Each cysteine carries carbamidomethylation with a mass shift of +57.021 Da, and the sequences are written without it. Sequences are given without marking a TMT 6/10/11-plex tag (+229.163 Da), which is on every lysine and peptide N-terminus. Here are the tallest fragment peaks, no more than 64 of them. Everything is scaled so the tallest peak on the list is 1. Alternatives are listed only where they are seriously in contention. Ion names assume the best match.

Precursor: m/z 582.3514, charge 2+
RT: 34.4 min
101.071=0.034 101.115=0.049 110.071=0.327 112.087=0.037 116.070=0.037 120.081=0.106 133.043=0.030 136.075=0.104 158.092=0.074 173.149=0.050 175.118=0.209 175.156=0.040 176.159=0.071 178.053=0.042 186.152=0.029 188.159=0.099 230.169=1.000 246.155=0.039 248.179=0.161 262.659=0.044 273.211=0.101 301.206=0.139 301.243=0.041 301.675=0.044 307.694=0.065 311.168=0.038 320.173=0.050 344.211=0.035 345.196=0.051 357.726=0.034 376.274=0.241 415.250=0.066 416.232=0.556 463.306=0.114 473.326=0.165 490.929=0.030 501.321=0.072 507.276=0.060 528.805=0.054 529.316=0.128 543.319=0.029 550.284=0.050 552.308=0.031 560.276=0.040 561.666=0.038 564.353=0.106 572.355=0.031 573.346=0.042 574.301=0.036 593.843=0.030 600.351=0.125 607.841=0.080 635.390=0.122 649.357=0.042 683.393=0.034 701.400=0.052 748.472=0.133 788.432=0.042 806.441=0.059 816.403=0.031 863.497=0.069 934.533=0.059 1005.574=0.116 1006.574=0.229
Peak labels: y_1 +K at 376.274, y_2 +S at 463.306, y_3 +T at 564.353, y_4 +A at 635.390, y_5 +I at 748.472, y_6 +D at 863.497, b_1 +A at 301.206, b_2 +D at 416.232, b_3 +I at 529.316, b_4 +A at 600.351, b_5 +T at 701.400, b_6 +S at 788.432, b_5-H2O at 683.393, a_1 at 273.211, a_3 at 501.321, a_4 at 572.355, p-H2O²⁺ at 573.346, whole tag at 230.169
Peptide call: ADIATSK (0.99)
PTMs: only the fixed ones
Monoisotopic mass: 1162.6963 Da
Error: -6.9 ppm
Explained intensity: 49%
Backbone bonds with an ion: 6 of 6
Protein match: Wings apart-like protein homolog (Wapl, Q65Z40)
Location: 410-416
Residues the ladder does not order: none

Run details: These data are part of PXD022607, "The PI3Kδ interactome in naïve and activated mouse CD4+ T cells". Derived from Mus musculus. Experimental condition: material: CD4+ T cell blasts; extract: streptavidin affinity purification; mixed: p110δ-AviTag vs control pull-down, unstimulated vs TCR-stimulated. The proteins had been digested by trypsin. Fragment spectra were generated by HCD and measured on Q Exactive Plus.